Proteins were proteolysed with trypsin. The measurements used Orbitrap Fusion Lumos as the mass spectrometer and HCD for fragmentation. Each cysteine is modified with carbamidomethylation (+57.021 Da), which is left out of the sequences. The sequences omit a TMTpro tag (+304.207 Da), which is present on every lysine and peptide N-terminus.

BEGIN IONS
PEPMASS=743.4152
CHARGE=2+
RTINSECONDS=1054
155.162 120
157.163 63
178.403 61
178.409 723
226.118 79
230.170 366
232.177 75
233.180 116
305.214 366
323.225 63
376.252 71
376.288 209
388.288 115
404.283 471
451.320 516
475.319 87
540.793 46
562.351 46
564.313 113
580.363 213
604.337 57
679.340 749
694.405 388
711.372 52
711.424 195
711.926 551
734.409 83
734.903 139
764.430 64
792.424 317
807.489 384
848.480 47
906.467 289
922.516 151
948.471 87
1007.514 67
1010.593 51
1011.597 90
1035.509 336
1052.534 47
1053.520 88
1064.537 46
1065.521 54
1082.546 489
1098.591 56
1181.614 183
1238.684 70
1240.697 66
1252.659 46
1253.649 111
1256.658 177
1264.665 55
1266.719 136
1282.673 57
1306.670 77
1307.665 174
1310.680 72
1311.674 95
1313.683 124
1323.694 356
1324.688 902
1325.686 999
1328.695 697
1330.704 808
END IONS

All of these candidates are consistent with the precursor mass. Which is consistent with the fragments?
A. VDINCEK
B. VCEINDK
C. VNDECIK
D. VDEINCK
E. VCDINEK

E, that is, VCDINEK.

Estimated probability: 99%
Assignments:
- whole tag, 305.214
- a1, 376.288
- b1, 404.283
- y1, 451.320
- y2-18, 562.351
- b2, 564.313
- y2, 580.363
- b3, 679.340
- y3, 694.405
- prec-18^2, 734.409
- prec-17^2, 734.903
- a4, 764.430
- b4, 792.424
- y4, 807.489
- b5, 906.467
- y5, 922.516
- a6, 1007.514
- b6, 1035.509
- y6-18, 1064.537
- y6-17, 1065.521
- y6, 1082.546